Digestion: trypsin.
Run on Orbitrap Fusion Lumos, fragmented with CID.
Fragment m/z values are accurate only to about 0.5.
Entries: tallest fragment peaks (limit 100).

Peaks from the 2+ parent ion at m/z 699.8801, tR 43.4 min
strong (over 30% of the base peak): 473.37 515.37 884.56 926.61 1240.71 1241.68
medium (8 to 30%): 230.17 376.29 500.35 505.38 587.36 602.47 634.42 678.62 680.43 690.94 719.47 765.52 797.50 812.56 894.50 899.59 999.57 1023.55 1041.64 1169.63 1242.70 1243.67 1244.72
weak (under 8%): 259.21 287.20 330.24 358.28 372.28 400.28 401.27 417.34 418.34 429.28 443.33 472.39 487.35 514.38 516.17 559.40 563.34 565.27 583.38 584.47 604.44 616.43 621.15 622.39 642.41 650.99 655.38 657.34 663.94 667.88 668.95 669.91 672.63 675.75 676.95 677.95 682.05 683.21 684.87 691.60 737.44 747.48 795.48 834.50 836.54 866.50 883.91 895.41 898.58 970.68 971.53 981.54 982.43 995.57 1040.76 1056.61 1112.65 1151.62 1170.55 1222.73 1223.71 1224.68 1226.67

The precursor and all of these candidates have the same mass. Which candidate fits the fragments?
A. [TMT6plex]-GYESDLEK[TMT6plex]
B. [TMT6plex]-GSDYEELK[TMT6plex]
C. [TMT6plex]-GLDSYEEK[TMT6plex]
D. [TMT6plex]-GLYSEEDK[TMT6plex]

Candidate C, [TMT6plex]-GLDSYEEK[TMT6plex]. Ion matches (b and y): 6 for A, 5 for B, 15 for C and 10 for D.

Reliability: almost certain, 99%
Peak annotations: 376.29 y1; 505.38 y2; 634.42 y3; 797.50 y4; 884.56 y5; 999.57 y6; 500.35 y6++; 1112.65 y7; 287.20 b1; 400.28 b2; 515.37 b3; 602.47 b4; 765.52 b5; 894.50 b6; 1023.55 b7; 358.28 y1-H2O; 616.43 y3-H2O; 981.54 y6-H2O; 584.47 b4-H2O; 372.28 a2; 737.44 a5; 995.57 a7; 690.94 prec-H2O++; 401.27 b2 isotope; 895.41 b6 isotope